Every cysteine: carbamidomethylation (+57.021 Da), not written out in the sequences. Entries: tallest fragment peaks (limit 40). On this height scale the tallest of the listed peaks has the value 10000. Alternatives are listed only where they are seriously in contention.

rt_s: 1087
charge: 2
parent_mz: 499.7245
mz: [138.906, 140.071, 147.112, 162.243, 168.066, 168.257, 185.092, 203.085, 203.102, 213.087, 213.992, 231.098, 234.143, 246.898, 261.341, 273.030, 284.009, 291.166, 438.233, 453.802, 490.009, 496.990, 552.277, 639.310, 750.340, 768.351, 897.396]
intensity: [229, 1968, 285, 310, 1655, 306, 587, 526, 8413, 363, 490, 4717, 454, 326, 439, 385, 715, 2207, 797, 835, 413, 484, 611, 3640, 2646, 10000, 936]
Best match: TEESNFGSK (very high, 99%)
Elemental formula: C41H63N11O18 | Share of listed intensity explained: 78% | Species: Homo sapiens | Precursor neutral mass: 997.434 Da | Order not shown by the fragments: none
Labelled peaks: 768.351 [y7], 203.102 [a2], 231.098 [b2], 639.310 [y6], 750.340 [y7-H2O], 291.166 [y3], 897.396 [y8], 438.233 [y4], 552.277 [y5], 234.143 [y2], 213.087 [b2-H2O], 147.112 [y1]

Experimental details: The sample material stems from Homo sapiens. Proteins were proteolysed with trypsin. Fragmentation technique: HCD.